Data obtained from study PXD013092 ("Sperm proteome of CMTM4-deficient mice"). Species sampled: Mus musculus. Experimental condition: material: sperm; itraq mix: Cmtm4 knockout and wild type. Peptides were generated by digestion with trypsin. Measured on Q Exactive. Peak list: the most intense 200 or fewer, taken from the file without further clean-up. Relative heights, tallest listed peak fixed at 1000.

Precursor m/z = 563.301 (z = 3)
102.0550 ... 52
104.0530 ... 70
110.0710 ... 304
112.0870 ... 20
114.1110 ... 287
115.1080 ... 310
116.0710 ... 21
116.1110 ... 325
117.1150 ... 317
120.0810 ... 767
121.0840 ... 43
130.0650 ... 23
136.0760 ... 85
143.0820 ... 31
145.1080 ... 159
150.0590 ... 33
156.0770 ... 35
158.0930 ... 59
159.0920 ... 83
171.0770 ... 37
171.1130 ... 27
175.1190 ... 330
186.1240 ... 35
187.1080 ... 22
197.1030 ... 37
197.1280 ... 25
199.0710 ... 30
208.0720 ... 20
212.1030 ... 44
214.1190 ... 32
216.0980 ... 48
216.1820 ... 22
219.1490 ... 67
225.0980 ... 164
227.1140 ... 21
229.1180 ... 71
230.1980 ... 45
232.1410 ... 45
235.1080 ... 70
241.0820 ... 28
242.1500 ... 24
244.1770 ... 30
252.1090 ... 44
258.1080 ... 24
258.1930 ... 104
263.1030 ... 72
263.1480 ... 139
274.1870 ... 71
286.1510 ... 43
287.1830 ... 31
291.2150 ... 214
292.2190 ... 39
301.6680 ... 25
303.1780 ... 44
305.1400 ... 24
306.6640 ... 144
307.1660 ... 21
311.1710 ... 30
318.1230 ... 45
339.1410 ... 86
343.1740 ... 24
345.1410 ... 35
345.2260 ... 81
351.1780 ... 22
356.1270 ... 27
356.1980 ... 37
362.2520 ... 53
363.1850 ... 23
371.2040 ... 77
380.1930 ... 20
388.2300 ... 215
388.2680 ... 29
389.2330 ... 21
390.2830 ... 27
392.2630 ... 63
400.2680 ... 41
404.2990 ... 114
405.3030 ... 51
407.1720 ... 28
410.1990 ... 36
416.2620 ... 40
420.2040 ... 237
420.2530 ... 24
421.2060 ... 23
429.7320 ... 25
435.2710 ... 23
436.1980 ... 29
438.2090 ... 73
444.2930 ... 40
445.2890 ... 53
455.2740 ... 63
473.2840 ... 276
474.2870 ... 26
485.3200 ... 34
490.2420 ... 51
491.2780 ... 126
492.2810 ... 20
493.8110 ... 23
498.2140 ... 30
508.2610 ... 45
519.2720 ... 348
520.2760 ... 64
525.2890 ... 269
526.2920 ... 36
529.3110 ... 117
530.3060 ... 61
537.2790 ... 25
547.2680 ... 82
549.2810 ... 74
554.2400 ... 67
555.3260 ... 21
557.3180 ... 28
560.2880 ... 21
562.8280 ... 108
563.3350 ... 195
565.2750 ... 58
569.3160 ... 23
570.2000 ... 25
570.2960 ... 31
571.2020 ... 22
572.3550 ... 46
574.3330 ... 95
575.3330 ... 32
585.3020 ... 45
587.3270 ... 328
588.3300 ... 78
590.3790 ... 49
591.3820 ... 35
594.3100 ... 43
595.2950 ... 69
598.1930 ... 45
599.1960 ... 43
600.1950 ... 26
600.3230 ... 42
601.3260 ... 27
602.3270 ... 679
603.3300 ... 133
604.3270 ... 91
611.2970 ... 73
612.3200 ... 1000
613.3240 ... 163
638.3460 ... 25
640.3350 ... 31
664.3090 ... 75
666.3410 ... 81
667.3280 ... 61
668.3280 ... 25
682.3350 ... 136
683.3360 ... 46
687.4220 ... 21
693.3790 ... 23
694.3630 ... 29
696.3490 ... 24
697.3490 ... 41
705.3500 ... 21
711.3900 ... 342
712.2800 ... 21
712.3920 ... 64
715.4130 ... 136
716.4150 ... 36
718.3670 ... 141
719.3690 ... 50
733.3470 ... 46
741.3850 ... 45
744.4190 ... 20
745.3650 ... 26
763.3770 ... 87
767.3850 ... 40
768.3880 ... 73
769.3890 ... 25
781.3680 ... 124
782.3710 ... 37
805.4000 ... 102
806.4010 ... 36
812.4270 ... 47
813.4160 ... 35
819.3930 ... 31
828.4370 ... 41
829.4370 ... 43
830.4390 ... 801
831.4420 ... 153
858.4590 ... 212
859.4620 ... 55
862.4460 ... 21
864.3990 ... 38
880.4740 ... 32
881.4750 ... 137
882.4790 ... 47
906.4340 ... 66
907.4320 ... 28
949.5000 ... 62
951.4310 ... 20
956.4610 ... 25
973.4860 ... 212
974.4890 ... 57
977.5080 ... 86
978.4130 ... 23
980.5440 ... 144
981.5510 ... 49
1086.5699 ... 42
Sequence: (+144.10)-LSQELDFVSHNVR (0.99)
Molecular formula: C71[13C]3H118N21[15N]O23 | Bond coverage: 12 of 12 | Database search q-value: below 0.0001 | Precursor neutral mass: 1686.881 Da | Order not shown by the fragments: none
Explained peaks: 102.0550 -> immonium E, 110.0710 -> immonium H, 112.0870 -> immonium R-NH3, 114.1110 -> reporter ion, 115.1080 -> reporter ion, 116.1110 -> reporter ion, 117.1150 -> reporter ion, 120.0810 -> immonium F, 121.0840 -> immonium F iso1, 145.1080 -> whole tag, 158.0930 -> y1-NH3, 175.1190 -> y1, 186.1240 -> int NV-CO, 187.1080 -> int VS, 197.1030 -> int SH-CO, 214.1190 -> int NV, 216.0980 -> int SQ, 225.0980 -> int SH, 229.1180 -> int LD, 230.1980 -> a1, 235.1080 -> int DF-CO, 252.1090 -> int HN, 258.1080 -> int QE, 258.1930 -> b1, 263.1030 -> int DF, 263.1480 -> y4++, 274.1870 -> y2, 306.6640 -> y5++, 307.1660 -> y5++ iso1, 339.1410 -> int SHN, 345.1410 -> int SQE, 345.2260 -> b2, 351.1780 -> int HNV, 356.1980 -> y6++, 371.2040 -> y3-NH3, 388.2300 -> y3, 389.2330 -> y3 iso1, 429.7320 -> y7++, 438.2090 -> int VSHN, 445.2890 -> a3, 455.2740 -> b3-H2O, 473.2840 -> b3, 474.2870 -> b3 iso1, 508.2610 -> y4-NH3, 525.2890 -> y4, 526.2920 -> y4 iso1, 574.3330 -> a4, 575.3330 -> a4 iso1, 585.3020 -> b4-NH3, 594.3100 -> y5-H2O, 595.2950 -> y5-NH3, 602.3270 -> b4, 603.3300 -> b4 iso1, 612.3200 -> y5, 613.3240 -> y5 iso1, 693.3790 -> y6-H2O, 694.3630 -> y6-NH3, 711.3900 -> y6, 712.3920 -> y6 iso1, 715.4130 -> b5, 716.4150 -> b5 iso1, 812.4270 -> b6-H2O, 813.4160 -> b6-NH3, 830.4390 -> b6, 831.4420 -> b6 iso1, 858.4590 -> y7, 859.4620 -> y7 iso1, 956.4610 -> y8-NH3, 973.4860 -> y8, 974.4890 -> y8 iso1, 977.5080 -> b7, 1086.5699 -> y9